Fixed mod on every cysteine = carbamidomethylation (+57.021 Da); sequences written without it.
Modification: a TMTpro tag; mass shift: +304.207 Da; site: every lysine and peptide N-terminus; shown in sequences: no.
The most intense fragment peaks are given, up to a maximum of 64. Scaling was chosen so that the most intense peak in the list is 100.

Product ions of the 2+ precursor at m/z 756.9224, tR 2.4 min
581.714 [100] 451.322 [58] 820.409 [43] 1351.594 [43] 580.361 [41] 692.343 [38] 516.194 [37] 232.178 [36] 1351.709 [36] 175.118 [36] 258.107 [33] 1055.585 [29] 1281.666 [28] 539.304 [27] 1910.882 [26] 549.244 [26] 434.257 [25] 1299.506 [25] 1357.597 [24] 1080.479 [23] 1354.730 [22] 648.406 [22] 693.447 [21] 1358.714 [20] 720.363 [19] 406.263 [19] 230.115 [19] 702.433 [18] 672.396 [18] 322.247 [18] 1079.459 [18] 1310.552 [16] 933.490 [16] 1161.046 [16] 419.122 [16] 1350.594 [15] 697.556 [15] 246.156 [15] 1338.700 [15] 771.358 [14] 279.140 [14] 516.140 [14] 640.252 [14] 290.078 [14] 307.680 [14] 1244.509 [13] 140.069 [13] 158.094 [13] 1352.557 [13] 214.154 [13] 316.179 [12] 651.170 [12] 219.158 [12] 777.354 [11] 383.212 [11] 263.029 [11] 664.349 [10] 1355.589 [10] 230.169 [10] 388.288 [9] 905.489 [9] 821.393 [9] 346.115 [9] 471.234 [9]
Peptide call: EEEQIEK - highly likely, 95%
Modifications: only the fixed ones; Formula: C53[13C]14H111N11[15N]4O23; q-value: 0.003; Observed mass: 1511.830 Da
Fragment annotation:
451.322 → y1
580.361 → y2
693.447 → y3
434.257 → b1
692.343 → b3
820.409 → b4
933.490 → b5
406.263 → a1
664.349 → a3
905.489 → a5

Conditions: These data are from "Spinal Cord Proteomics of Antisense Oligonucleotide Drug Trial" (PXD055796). Sample from Homo sapiens. The proteins had been digested by trypsin. The fragmentation method was HCD, and the measurements were made on Orbitrap Astral.